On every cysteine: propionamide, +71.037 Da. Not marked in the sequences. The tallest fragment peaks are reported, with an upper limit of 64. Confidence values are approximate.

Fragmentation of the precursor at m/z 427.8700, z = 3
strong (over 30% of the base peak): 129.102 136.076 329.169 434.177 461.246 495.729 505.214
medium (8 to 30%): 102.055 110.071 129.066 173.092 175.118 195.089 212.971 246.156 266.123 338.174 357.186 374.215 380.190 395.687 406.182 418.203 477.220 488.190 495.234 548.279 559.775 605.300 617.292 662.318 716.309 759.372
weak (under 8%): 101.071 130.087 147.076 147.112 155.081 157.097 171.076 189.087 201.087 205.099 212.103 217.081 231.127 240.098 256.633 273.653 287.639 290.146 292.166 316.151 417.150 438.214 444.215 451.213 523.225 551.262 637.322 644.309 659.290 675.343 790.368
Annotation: {"175.12": "y1", "246.16": "y2", "374.22": "y3", "461.25": "y4", "231.13": "y4²⁺", "548.28": "y5", "605.30": "y6", "662.32": "y7", "759.37": "y8", "380.19": "y8²⁺", "523.23": "b5", "357.19": "y3-NH3", "444.22": "y4-NH3", "644.31": "y7-H2O", "240.10": "b2-H2O", "434.18": "b4-H2O", "505.21": "b5-H2O", "659.29": "b7-H2O", "716.31": "b8-H2O", "102.06": "a1", "495.23": "a5", "212.10": "internal PGG", "266.12": "internal GHA", "101.07": "imm(Q)", "110.07": "imm(H)"}
ID: EQGHAPGGSSQAR (0.99)
Precursor error: +1.9 ppm
Intensity explained: 44%
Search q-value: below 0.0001
Species: Bos taurus

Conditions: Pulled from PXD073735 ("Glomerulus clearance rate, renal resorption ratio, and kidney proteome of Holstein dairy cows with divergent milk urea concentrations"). Species of origin: Bos taurus. Recorded for this sample: strain: German Holstein; material: kidney cortex and medulla; medium: total mixed ration, 15% crude protein. The enzyme used for digestion was trypsin. Tandem mass spectra were obtained on Q Exactive HF.